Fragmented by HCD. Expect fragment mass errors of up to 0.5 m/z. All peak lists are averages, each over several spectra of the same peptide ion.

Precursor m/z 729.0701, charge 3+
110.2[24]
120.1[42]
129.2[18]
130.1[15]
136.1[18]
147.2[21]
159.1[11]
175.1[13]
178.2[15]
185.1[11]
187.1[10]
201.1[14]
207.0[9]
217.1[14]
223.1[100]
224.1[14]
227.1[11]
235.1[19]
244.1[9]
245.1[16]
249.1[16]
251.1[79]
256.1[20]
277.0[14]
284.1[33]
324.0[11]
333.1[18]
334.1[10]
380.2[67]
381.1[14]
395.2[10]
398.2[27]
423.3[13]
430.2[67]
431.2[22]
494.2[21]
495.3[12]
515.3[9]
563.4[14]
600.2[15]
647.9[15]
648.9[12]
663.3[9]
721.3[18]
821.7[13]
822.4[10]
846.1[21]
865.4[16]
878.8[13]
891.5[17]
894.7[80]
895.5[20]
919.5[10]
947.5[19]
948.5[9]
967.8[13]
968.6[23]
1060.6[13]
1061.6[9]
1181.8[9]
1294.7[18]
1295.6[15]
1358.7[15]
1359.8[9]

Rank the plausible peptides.
HIFPPEVAPHLSFIGLPWK
Assignment confidence: 0.99
Could also be: none

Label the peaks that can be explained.
147.2 [y1+], 333.1 [y2+], 430.2 [y3+], 947.5 [y8+], 1060.6 [y9+], 1294.7 [y11+], 647.9 [y11++], 846.1 [y15++], 894.7 [y16++], 251.1 [b2+], 398.2 [b3+], 721.3 [b6+], 891.5 [b8+], 563.4 [b10++], 663.3 [b12++], 822.4 [b15++], 380.2 [b3-H2O+], 223.1 [a2+], 120.1 [immonium F], 159.1 [immonium W], 381.1 [b3-H2O+ 13C], 431.2 [y3+ 13C], 948.5 [y8+ 13C], 1061.6 [y9+ 13C], 1295.6 [y11+ 13C]

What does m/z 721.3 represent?
m/z 721.3: b6+, the first 6 residues (HIFPPE), charge 1+.

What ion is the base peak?
At m/z 223.1: a2+, corresponding to the first 2 residues (HI), charge 1+, minus CO.

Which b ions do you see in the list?
b2, b3, b6, b8, b10, b12 and b15.

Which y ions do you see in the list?
y1, y2, y3, y8, y9, y11, y15 and y16.